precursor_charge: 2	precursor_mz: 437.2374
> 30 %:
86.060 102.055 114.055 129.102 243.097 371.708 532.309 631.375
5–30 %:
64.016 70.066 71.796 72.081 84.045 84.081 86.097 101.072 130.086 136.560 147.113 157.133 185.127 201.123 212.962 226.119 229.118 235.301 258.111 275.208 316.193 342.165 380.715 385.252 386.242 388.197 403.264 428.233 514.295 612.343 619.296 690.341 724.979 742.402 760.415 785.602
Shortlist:
* (+42.01)-AEVEQKK | 0.99
Elemental formula: C37H64N10O14 | Intensity explained: 82% | From protein: Small ribosomal subunit protein uS19 (RPS15, Q56K10) | Organism: Bos taurus | Order not fixed by the main ion series: none
Interpreted peaks: 114.055 is b1; 371.708 is y6-H2O^2+; 102.055 is immonium E; 243.097 is b2; 86.060 is a1; 532.309 is y4; 631.375 is y5; 129.102 is y1-H2O; 72.081 is immonium V; 147.113 is y1; 84.081 is immonium K-NH3; 380.715 is y6^2+; 201.123 is int EV-CO; 275.208 is y2; 316.193 is y5^2+; 514.295 is y4-H2O; 130.086 is y1-NH3; 386.242 is y3-NH3; 229.118 is int EV; 403.264 is y3; 760.415 is y6; 742.402 is y6-H2O; 84.045 is immonium E-H2O; 342.165 is b3; 385.252 is y3-H2O; 428.233 is parent-H2O^2+; 101.072 is immonium Q

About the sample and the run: Sample organism: Bos taurus. Peptides were produced with trypsin as the protease. The experiment used Q Exactive HF as its mass spectrometer.